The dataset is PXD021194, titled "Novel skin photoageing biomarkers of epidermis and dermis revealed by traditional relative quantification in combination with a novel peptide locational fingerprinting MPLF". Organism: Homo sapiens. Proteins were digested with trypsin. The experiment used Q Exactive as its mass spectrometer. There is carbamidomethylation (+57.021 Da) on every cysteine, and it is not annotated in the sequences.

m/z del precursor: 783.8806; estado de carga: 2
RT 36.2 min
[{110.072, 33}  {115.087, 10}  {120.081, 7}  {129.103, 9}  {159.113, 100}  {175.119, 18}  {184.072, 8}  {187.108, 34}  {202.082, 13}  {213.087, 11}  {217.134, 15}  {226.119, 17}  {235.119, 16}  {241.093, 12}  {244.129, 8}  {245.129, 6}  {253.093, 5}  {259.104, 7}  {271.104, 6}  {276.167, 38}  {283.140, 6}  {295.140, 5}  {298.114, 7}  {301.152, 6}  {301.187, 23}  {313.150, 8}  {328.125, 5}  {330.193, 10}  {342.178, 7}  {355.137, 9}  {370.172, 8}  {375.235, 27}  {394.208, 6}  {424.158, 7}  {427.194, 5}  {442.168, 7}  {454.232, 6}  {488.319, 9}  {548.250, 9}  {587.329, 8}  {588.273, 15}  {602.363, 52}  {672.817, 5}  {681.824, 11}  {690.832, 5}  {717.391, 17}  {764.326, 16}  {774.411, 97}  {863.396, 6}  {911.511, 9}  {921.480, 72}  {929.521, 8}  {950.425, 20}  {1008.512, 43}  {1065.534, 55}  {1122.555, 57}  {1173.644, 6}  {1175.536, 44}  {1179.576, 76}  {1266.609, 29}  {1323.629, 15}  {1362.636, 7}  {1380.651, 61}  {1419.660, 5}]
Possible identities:
#1 SVGGSGGGSFGDNLVTR 99%
Bonds covered: 15 of 16 | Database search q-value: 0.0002 | Protein: Prelamin-A/C (LMNA, P02545) | Position in protein: 628-644 | Precursor neutral mass: 1565.747 Da
Labelled peaks:
ion	m/z
imm. F	120.081
a2	159.113
y1	175.119
int(GGS-H2O)	184.072
b2	187.108
int(GGS)	202.082
b3-H2O	226.119
b3	244.129
int(GGSG)	259.104
y2	276.167
b4-H2O	283.140
b4	301.152
b5-H2O	370.172
y3	375.235
b6-H2O	427.194
y4	488.319
y5	602.363
y15-H2O(2+)	681.824
y15(2+)	690.832
y6	717.391
y7	774.411
y8	921.480
y9	1008.512
y10	1065.534
y11	1122.555
y12	1179.576
y13	1266.609
y14	1323.629
y15-H2O	1362.636
y15	1380.651